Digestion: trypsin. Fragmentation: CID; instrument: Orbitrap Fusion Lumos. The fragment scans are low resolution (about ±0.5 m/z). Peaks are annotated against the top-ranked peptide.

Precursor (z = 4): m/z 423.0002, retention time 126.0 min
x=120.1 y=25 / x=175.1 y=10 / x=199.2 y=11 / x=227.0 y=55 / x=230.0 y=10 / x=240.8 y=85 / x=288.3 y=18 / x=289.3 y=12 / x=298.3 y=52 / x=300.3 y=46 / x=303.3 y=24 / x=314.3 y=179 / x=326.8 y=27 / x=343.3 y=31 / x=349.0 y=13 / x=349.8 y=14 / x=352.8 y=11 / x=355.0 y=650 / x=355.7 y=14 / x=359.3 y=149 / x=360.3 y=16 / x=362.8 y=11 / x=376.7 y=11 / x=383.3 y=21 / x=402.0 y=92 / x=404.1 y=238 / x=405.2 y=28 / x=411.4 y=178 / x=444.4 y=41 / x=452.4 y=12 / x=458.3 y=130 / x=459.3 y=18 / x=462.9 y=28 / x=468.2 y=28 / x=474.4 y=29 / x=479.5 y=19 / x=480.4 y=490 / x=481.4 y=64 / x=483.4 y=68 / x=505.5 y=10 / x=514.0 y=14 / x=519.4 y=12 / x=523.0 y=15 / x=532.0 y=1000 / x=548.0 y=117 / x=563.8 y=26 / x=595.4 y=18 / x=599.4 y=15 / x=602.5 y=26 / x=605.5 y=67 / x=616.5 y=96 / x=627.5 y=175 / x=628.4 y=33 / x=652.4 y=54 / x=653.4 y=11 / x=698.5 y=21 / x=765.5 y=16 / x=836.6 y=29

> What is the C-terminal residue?
R (arginine).

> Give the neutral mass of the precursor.
1687.972 Da; that is (m/z − 1.00728) times 4.

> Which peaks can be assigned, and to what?
120.1 imm F | 240.8 b2^2+ | 298.3 y5^2+ | 314.3 b3^2+ | 326.8 y6^2+ | 343.3 b1 | 355.0 y10^3+ | 359.3 y3 | 360.3 y3 iso1 | 383.3 y7^2+ | 404.1 y11^3+ | 411.4 b9^3+ | 458.3 y4 | 459.3 y4 iso1 | 462.9 b6^2+ | 474.4 y9-H2O^2+ | 480.4 b2 | 481.4 b2 iso1 | 483.4 y9^2+ | 532.0 y10^2+ | 548.0 b8^2+ | 605.5 y11^2+ | 616.5 b9^2+ | 627.5 b3 | 628.4 b3 iso1 | 652.4 y6 | 653.4 y6 iso1 | 765.5 y7 | 836.6 y8

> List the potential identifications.
[+229.1629]-IHFPEALGHVALR
Assignment confidence: 99%

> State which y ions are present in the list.
y3, y4, y5, y6, y7, y8, y9, y10 and y11.